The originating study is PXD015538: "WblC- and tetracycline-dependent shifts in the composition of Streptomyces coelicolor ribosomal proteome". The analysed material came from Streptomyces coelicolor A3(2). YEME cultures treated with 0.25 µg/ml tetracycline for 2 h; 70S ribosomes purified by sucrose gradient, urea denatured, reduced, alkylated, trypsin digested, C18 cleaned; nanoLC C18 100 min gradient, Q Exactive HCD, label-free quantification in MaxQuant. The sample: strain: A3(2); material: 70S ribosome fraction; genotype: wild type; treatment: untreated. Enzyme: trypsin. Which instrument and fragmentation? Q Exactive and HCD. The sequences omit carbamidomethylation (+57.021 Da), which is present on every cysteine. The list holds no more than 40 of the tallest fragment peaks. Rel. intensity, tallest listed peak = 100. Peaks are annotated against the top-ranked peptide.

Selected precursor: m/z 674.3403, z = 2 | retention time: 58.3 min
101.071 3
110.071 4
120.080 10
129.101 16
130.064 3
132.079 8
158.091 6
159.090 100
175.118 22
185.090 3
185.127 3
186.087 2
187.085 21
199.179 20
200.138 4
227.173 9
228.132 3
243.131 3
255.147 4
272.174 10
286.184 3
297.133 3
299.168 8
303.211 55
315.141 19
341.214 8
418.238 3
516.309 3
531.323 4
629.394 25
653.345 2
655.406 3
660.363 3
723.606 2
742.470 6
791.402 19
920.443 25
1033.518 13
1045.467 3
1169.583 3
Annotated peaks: 175.12 (y1); 303.21 (y2); 418.24 (y3); 531.32 (y4); 660.36 (y5); 791.40 (y6); 920.44 (y7); 1033.52 (y8); 315.14 (b3); 1045.47 (b9); 158.09 (y1-NH3); 286.18 (y2-NH3); 297.13 (b3-H2O); 101.07 (a2); 243.13 (internal-LE); 159.09 (imm. W)
Candidates:
  GAWLEMEIDKR	good, 90%
Modified residues: none; Chemical formula: C59H94N16O18S; Monoisotopic mass: 1346.6653 Da; Mass error: +0.6 ppm; Matched intensity: 61%; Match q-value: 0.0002; Observed mass: 1346.666 Da